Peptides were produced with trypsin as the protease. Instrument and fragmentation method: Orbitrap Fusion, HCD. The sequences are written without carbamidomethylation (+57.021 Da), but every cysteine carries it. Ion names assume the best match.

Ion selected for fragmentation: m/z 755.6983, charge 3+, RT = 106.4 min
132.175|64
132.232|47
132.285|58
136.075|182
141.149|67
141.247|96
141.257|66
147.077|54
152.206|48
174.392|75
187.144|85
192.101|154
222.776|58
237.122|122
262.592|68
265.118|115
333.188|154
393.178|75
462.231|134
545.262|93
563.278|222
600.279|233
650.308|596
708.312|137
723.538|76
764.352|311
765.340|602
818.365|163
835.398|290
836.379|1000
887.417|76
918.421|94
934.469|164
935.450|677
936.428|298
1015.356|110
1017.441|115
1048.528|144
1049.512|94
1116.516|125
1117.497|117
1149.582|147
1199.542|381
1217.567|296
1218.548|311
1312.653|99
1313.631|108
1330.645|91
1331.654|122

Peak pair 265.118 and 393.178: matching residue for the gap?
Measured gap 128.060 versus residue mass 128.059: a match to glutamine (Q).

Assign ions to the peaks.
136.08 imm. Y, 237.12 a2, 265.12 b2, 333.19 y3, 393.18 b3, 462.23 y4, 545.26 y5-H2O, 563.28 y5, 600.28 b10-H2O++, 650.31 y6, 765.34 y7, 818.37 y8-H2O, 836.38 y8, 887.42 y16++, 918.42 y9-NH3, 935.45 y9, 1017.44 b8, 1048.53 y10, 1116.52 b9, 1149.58 y11, 1199.54 b10-H2O, 1217.57 b10, 1312.65 b11-H2O, 1313.63 b11-NH3, 1330.65 b11, 1331.65 b11 M+1

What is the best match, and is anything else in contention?
YTQVWSHDVTIVAN[+0.9840]STEASR
Chance of being right: 98%

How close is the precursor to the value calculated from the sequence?
From the calculated m/z, 755.6976, an error of +0.9 ppm follows.